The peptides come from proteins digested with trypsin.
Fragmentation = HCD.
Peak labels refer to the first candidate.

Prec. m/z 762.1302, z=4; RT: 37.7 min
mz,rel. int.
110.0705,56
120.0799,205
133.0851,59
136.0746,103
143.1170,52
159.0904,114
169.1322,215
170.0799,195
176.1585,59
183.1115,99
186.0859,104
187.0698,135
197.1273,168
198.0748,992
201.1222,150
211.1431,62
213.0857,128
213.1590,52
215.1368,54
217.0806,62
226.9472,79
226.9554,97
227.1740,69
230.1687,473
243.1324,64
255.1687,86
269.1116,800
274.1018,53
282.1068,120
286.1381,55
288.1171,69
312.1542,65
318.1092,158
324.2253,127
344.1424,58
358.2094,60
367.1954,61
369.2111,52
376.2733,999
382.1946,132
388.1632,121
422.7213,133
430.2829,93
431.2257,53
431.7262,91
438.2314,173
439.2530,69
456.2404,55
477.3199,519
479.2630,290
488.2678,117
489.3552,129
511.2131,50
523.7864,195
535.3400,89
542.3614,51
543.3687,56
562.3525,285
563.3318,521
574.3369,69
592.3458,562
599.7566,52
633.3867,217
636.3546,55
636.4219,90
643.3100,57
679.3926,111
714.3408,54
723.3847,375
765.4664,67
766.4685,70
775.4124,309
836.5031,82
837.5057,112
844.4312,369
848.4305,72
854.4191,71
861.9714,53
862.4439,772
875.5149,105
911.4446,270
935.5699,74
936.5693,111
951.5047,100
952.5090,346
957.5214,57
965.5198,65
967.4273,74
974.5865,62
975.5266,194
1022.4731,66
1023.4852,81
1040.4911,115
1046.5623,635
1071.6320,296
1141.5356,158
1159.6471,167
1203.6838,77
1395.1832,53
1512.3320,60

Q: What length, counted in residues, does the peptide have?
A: The peptide is 24 residues long.

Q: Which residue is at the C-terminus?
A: It is lysine (K).

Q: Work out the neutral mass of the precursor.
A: The neutral mass is 3044.492 Da, from (m/z − 1.00728) × 4.

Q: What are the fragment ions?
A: 376.2733 -> y1 +K(+229.16), 477.3199 -> y2 +T, 592.3458 -> y3 +D, 723.3847 -> y4 +M, 854.4191 -> y5 +M, 911.4446 -> y6 +G, 1040.4911 -> y7 +E, 1141.5356 -> y8 +T, 563.3318 -> b3 +(+229.16)-YGL, 775.4124 -> b5 +PD, 862.4439 -> b6 +S, 975.5266 -> b7 +L, 1046.5623 -> b8 +A, 1159.6471 -> b9 +I, 574.3369 -> y3-H2O, 1022.4731 -> y7-H2O, 844.4312 -> b6-H2O, 957.5214 -> b7-H2O, 535.3400 -> a3, 286.1381 -> int(GEV), 288.1171 -> int(TEG), 318.1092 -> int(EMG), 136.0746 -> Y immonium, 230.1687 -> intact tag, 1023.4852 -> y7-H2O M+1

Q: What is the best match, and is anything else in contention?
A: (+229.16)-YGLPDSLAILSEMGEVTEGMMDTK(+229.16) - secure, 99%